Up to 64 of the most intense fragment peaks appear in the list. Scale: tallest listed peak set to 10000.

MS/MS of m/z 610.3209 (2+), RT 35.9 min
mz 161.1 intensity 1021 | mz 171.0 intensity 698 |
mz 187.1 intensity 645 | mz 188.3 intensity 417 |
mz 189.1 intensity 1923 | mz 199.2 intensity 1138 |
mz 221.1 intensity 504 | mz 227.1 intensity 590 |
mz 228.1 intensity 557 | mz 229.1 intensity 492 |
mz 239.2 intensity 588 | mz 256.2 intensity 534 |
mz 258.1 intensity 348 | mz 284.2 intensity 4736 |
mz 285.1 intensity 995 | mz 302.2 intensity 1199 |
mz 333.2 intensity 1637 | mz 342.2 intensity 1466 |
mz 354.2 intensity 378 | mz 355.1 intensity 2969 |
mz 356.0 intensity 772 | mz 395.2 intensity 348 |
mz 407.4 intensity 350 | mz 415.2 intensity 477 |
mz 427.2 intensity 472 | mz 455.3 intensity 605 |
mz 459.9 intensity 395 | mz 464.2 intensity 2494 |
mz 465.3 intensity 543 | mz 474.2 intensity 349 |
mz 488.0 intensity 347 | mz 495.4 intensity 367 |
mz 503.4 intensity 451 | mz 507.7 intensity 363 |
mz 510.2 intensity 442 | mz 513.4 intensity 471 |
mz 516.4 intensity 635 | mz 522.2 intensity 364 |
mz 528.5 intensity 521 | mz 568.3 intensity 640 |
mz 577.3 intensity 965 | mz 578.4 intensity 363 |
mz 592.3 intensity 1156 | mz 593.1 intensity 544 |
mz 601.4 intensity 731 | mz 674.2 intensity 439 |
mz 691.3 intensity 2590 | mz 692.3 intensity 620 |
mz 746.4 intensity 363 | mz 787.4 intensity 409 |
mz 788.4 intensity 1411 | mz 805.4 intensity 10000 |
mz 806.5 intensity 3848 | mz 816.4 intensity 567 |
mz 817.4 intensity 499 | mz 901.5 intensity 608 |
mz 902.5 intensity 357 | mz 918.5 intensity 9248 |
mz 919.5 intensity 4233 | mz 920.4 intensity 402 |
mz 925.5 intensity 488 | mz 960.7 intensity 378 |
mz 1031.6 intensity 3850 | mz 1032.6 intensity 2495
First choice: STLLNNIMGEK, probability 0.99
Elemental formula: C51H90N14O18S; Precursor mass error: -0.5 ppm; Share of listed intensity explained: 72%; Bonds covered: 7 of 10; Order not shown by the fragments: S1-T2, G9-K11
Annotated peaks:
a2 161.1
b2-18 171.0
b2 189.1
y2-18 258.1
b3-18 284.2
b3 302.2
y3 333.2
b4 415.2
y8(2+) 459.9
y4 464.2
y4 13C 465.3
y9(2+) 516.4
y5 577.3
y5 13C 578.4
parent-18(2+) 601.4
y6-17 674.2
y6 691.3
y6 13C 692.3
y7-18 787.4
y7-17 788.4
y7 805.4
y7 13C 806.5
y8-17 901.5
y8-17 13C 902.5
y8 918.5
y8 13C 919.5
y9 1031.6
y9 13C 1032.6

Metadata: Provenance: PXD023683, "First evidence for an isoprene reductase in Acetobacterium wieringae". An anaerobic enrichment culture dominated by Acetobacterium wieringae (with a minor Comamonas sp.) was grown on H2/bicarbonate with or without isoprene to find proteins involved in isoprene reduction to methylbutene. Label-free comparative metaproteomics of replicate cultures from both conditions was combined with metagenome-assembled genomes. The sample: organism: enrichment culture (Acetobacterium wieringae and Comamonas sp.); material: cells; medium: H2/bicarbonate minimal medium; treatment: isoprene; time: 10 days. Enzyme used for proteolysis: trypsin. Spectra from Orbitrap Fusion Lumos, fragmentation method HCD. Fragment masses are of low resolution, good to about 0.5 m/z.